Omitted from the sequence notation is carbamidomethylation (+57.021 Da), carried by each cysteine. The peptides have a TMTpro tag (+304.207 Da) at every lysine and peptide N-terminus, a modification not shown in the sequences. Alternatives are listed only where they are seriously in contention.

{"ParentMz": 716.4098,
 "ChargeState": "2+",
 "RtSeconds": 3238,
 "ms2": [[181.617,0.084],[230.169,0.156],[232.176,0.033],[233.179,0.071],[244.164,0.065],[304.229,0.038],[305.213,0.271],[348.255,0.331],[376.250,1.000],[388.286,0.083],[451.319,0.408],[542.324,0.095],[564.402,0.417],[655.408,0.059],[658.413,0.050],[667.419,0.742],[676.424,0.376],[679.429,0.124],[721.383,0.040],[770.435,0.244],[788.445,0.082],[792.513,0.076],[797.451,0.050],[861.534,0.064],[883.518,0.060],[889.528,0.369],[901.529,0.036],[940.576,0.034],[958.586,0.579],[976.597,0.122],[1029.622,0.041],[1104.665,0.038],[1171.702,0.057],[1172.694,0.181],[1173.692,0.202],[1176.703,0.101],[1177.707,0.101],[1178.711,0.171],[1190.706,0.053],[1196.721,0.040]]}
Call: APS[Phospho]LDIK - 99%
Elemental formula: C49[13C]14H109N10[15N]4O20P
Calculated monoisotopic mass: 1430.8031 Da
Intensity explained: 63%
Bond coverage: 5 of 6
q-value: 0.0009
Organism: Homo sapiens
Measured neutral mass: 1430.805 Da
Residues whose order the peaks leave open: P2-S3
Peak assignments: 305.213 is tag ion, 348.255 is a1, 376.250 is b1, 451.319 is y1, 542.324 is b3-H3PO4, 564.402 is y2, 655.408 is b4-H3PO4, 667.419 is precursor-H3PO4++, 679.429 is y3, 770.435 is b5-H3PO4, 792.513 is y4, 861.534 is y5-H3PO4, 883.518 is b6-H3PO4, 958.586 is y6-H3PO4

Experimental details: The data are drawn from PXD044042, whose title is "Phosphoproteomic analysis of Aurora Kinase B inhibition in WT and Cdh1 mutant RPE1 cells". Species sampled: Homo sapiens. Experimental condition: strain: RPE1; material: cells; tmt mix: wild type and Cdh1 mutant, barasertib and untreated. The peptides come from proteins digested with trypsin. Fragmentation by HCD; spectra measured on Orbitrap Eclipse.